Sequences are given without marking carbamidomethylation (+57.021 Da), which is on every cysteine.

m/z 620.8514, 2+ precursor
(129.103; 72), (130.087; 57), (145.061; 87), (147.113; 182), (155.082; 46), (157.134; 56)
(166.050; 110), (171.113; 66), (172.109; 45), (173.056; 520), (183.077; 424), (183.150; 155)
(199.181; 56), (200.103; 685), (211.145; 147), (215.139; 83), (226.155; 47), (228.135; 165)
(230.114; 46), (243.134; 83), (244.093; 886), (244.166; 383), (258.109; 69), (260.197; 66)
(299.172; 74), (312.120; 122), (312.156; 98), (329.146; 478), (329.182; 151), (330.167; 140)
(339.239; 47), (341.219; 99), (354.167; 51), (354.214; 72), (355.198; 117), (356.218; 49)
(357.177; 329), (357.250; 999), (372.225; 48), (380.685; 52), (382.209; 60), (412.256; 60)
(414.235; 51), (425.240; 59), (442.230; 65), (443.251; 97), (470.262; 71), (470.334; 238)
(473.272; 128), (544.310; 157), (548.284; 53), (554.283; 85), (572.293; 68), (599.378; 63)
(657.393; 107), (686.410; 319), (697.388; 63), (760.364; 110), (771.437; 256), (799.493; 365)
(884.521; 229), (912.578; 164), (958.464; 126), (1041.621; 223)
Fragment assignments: 147.11 y1 +K | 244.17 y2 +P | 372.23 y3 +Q | 473.27 y4 +T | 544.31 y5 +A | 657.39 y6 +L | 771.44 y7 +N | 884.52 y8 +I | 173.06 b1 +(+43.01)-E | 244.09 b2 +A | 357.18 b3 +I | 470.26 b4 +I | 697.39 b6 +NL | 129.10 y1-18 | 130.09 y1-17 | 226.16 y2-18 | 354.21 y3-18 | 355.20 y3-17 | 145.06 a1 | 329.18 a3 | 299.17 NLA internal | 341.22 IIN internal | 412.26 AIIN internal | 414.24 LATQ internal
Sequence: (+43.01)-EAIINLATQPK
Estimated confidence: confident, 99%
Other possibilities: none close
Modified residues: carbamylation on the N-terminus
Monoisotopic mass: 1239.6823 Da
Precursor mass error: +4.8 ppm
Intensity explained: 40%
Bonds covered: 10 of 10
Protein's organism: Homo sapiens
Measured neutral mass: 1239.688 Da
Order not shown by the fragments: none

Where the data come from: Organism(s): Homo sapiens. Conditions of this sample: clinical group: histologically normal; time: fetal; material: placenta; extract: basic reversed-phase peptide fractionation; method: basic reversed-phase fractionation, LTQ Orbitrap Elite; fraction: 23. Digestion: trypsin. MS/MS fragmentation: HCD.